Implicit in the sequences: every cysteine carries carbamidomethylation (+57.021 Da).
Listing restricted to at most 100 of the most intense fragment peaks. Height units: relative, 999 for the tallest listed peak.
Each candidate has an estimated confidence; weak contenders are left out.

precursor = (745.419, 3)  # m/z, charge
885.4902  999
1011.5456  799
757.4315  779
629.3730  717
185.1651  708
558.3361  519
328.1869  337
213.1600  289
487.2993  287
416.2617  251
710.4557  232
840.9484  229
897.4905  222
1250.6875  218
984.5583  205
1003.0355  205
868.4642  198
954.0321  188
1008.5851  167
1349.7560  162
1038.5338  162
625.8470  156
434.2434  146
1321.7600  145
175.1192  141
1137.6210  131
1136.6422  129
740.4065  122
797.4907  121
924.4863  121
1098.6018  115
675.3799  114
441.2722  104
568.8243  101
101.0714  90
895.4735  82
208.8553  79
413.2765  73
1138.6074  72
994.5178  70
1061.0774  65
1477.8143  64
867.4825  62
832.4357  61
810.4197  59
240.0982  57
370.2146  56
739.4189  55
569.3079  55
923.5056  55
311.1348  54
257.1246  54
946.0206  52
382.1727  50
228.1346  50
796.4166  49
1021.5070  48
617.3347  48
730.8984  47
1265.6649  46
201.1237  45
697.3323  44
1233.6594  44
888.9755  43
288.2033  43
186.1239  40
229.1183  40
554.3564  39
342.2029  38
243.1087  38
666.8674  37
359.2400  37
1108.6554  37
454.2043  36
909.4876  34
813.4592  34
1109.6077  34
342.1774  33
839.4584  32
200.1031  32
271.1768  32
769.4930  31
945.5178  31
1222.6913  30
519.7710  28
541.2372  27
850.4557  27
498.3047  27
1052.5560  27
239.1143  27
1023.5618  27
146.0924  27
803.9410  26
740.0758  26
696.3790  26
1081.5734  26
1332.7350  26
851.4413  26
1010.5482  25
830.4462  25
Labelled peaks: 175.1192 [y1] | 288.2033 [y2] | 359.2400 [y3] | 416.2617 [y4] | 487.2993 [y5] | 558.3361 [y6] | 629.3730 [y7] | 757.4315 [y8] | 885.4902 [y9] | 984.5583 [y10] | 1098.6018 [y11] | 840.9484 [y16++] | 897.4905 [y17++] | 954.0321 [y18++] | 1011.5456 [y19++] | 1061.0774 [y20++] | 213.1600 [b2] | 328.1869 [b3] | 441.2722 [b4] | 554.3564 [b5] | 710.4557 [b6] | 797.4907 [b7] | 1008.5851 [b9] | 1136.6422 [b10] | 568.8243 [b10++] | 1250.6875 [b11] | 625.8470 [b11++] | 1349.7560 [b12] | 675.3799 [b12++] | 1477.8143 [b13] | 271.1768 [y2-NH3] | 740.4065 [y8-NH3] | 868.4642 [y9-NH3] | 1081.5734 [y11-NH3] | 832.4357 [y16-NH3++] | 888.9755 [y17-NH3++] | 945.5178 [y18-NH3++] | 1003.0355 [y19-NH3++] | 1233.6594 [b11-NH3] | 617.3347 [b11-NH3++] | 1332.7350 [b12-NH3] | 666.8674 [b12-NH3++] | 730.8984 [b13-NH3++] | 830.4462 [b15-NH3++] | 185.1651 [a2] | 413.2765 [a4] | 769.4930 [a7] | 1108.6554 [a10] | 1222.6913 [a11] | 1321.7600 [a12] | 200.1031 [internal-QA] | 201.1237 [internal-DL-CO] | 228.1346 [internal-VQ] | 229.1183 [internal-DL] | 243.1087 [internal-NQ] | 257.1246 [internal-QQ] | 342.1774 [internal-QNV] | 342.2029 [internal-DLL] | 454.2043 [internal-PNQN] | 498.3047 [internal-DLLR] | 101.0714 [imm. Q] | 946.0206 [y18-NH3++ iso1]
Likeliest peptide: LVDLLRSPNQNVQQAAAGALR
How sure: 0.99
Mods: none
Chemical formula: C95H164N32O30
Theoretical neutral mass: 2233.2291 Da
Bonds covered: 19 of 20
Species: Homo sapiens
Order not fixed by the main ion series: P8-N9

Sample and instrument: The sample under study is from Homo sapiens. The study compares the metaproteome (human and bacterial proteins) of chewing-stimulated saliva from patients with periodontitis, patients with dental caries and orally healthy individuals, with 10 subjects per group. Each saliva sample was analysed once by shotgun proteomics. Sample details: material: stimulated saliva; extract: LysC and trypsin digest; method: nano-LC C18 reversed phase, Q Exactive HF, top12 DDA HCD. Digestion was done with trypsin. The experiment used HCD for fragmentation.